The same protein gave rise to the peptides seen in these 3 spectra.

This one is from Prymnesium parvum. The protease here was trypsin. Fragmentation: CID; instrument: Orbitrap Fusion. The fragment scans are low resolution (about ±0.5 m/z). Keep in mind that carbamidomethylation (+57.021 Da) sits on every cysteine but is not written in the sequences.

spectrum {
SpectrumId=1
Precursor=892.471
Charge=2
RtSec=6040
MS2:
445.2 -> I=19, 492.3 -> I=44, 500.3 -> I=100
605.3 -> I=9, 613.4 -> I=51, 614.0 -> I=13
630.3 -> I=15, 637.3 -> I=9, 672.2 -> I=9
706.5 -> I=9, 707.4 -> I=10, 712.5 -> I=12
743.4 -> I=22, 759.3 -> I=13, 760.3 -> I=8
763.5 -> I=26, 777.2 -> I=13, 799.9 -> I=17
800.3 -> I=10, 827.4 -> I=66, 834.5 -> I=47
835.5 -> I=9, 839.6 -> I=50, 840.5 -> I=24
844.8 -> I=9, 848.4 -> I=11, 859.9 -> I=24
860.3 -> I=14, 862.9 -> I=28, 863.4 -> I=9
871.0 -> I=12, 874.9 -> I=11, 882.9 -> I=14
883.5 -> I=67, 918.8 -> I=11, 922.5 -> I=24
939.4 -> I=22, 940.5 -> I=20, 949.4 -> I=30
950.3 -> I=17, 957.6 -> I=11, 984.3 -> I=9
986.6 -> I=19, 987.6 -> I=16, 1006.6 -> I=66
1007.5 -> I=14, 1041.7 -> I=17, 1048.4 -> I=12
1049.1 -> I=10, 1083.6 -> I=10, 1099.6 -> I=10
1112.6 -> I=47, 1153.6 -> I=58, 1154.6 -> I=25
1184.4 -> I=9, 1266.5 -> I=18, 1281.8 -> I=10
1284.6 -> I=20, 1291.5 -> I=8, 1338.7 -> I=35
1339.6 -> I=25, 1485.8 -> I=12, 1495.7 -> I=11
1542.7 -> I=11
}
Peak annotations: 500.3 -> y4, 613.4 -> y5, 712.5 -> y6, 827.4 -> y7, 940.5 -> y8, 1041.7 -> y9, 1112.6 -> y10, 707.4 -> y13²⁺, 1542.7 -> y14, 672.2 -> b6, 743.4 -> b7, 957.6 -> b9, 1284.6 -> b12, 922.5 -> y8-H2O, 939.4 -> b9-H2O, 1153.6 -> b11-H2O, 883.5 -> p-H2O²⁺, 1154.6 -> b11-H2O 13C
Assignment: QLEDSVATIDVLPEVR (99%)

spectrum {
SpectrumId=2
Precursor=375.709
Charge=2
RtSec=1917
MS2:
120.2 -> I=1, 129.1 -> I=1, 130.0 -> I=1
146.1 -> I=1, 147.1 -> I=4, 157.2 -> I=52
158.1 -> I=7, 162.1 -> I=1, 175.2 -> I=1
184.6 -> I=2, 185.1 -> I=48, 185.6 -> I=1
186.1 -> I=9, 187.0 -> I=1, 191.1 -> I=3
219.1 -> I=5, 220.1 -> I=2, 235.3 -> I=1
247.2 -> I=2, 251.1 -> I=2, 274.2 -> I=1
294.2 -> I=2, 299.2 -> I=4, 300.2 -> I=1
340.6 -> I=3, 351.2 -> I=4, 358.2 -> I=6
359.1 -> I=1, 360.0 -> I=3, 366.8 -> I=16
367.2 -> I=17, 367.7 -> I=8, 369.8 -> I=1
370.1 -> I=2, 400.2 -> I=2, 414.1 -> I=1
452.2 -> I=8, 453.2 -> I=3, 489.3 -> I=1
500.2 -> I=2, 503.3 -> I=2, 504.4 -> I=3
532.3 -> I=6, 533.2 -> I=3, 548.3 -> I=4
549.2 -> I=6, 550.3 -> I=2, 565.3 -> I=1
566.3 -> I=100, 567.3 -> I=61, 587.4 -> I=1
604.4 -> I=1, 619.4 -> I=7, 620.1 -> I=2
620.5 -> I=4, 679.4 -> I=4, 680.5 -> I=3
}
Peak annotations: 147.1 -> y1, 351.2 -> y3, 452.2 -> y4, 566.3 -> y5, 679.4 -> y6, 185.1 -> b2, 299.2 -> b3, 548.3 -> y5-H2O, 549.2 -> y5-NH3, 157.2 -> a2, 366.8 -> p-H2O²⁺, 453.2 -> y4 13C, 550.3 -> y5-NH3 13C
Assignment: ALNTGFK (99%)

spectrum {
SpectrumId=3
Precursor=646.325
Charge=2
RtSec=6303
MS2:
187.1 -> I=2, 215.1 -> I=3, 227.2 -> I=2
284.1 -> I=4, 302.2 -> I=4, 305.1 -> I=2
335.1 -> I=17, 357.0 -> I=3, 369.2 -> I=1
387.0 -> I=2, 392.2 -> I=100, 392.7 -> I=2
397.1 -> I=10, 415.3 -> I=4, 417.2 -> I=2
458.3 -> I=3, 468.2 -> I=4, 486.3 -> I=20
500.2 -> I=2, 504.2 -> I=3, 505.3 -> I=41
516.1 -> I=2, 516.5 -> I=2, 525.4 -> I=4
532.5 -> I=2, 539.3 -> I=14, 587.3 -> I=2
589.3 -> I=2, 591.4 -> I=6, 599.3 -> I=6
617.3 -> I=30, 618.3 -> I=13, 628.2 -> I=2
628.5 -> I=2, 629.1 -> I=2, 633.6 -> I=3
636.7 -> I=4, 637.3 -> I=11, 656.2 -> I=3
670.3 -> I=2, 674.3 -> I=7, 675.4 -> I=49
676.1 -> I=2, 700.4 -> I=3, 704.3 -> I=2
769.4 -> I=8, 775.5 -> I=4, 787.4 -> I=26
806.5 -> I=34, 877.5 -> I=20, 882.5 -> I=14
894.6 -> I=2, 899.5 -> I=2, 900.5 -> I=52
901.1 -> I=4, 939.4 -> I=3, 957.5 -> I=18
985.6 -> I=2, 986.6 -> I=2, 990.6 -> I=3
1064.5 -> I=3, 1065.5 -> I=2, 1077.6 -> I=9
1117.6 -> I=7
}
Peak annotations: 335.1 -> y2, 392.2 -> y3, 505.3 -> y4, 618.3 -> y5, 675.4 -> y6, 806.5 -> y7, 877.5 -> y8, 990.6 -> y9, 1077.6 -> y10, 539.3 -> y10²⁺, 215.1 -> b2, 302.2 -> b3, 415.3 -> b4, 486.3 -> b5, 617.3 -> b6, 674.3 -> b7, 787.4 -> b8, 900.5 -> b9, 957.5 -> b10, 1117.6 -> b11, 284.1 -> b3-H2O, 397.1 -> b4-H2O, 468.2 -> b5-H2O, 599.3 -> b6-H2O, 656.2 -> b7-H2O, 769.4 -> b8-H2O, 882.5 -> b9-H2O, 939.4 -> b10-H2O, 187.1 -> a2, 458.3 -> a5, 637.3 -> p-H2O²⁺
Assignment: DVSLAMGLLGCR (99%)

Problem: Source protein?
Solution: FMN hydroxy acid dehydrogenase domain-containing protein (AB1Y20_012453, A0AB34ILC0).

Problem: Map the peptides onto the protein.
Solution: ALNTGFK (393-399), QLEDSVATIDVLPEVR (410-425), DVSLAMGLLGCR (485-496).

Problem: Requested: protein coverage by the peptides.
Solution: Out of 538 residues, 35; that is 7%.